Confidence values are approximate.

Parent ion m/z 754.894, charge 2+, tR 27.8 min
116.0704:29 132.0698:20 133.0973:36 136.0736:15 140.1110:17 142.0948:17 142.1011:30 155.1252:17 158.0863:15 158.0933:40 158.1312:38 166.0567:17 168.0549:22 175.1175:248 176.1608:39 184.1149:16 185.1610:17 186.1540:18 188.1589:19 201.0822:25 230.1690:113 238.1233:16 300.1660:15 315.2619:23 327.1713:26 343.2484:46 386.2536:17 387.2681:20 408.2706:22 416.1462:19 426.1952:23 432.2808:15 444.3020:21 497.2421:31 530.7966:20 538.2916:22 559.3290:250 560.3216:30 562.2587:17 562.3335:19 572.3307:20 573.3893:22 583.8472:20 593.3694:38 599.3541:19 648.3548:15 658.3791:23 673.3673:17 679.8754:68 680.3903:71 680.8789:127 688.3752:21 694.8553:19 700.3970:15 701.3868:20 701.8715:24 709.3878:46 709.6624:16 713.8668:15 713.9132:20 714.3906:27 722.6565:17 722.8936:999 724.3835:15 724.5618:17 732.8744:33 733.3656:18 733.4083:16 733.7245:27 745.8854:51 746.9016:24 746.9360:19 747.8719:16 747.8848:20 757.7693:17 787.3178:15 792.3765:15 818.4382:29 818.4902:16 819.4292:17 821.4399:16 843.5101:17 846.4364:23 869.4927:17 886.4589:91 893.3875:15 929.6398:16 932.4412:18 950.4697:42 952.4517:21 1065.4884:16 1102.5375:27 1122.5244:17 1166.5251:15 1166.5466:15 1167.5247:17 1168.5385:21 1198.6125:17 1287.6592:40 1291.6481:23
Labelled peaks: 158.0933 -> y1-NH3, 175.1175 -> y1, 230.1690 -> intact tag, 315.2619 -> a1, 343.2484 -> b1, 387.2681 -> y3, 444.3020 -> b2, 559.3290 -> b3, 722.8936 -> prec-CH4SO^2, 745.8854 -> prec-H2O^2, 792.3765 -> y6, 818.4382 -> a6, 846.4364 -> b6, 886.4589 -> y8-CH4SO, 932.4412 -> y8-H2O, 950.4697 -> y8, 1065.4884 -> y9, 1102.5375 -> y10-CH4SO, 1122.5244 -> b8, 1166.5251 -> y10, 1167.5247 -> y10 M+1
Top hit: (+229.16)-LTN(+0.98)SAEM(+15.99)EIVR (near certain, 99%)
Chemical formula: C60[13C]4H110N15[15N]O23S
Explained intensity: 53%
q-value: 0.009
Protein match: Actin (HaLaN_01339, A0A699Y915)
Position in protein: 119-129

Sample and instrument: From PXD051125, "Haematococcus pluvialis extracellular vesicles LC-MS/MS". Sample conditions: organism: Haematococcus pluvialis; material: extracellular vesicles from culture medium; treatment: high light (350 µmol/m2/s) and sodium acetate (45 mM) stress; extract: exosome protein extraction kit, tryptic peptides; method: TMT labelling, HPLC fractionation, LC-MS/MS. Protein cleavage by trypsin.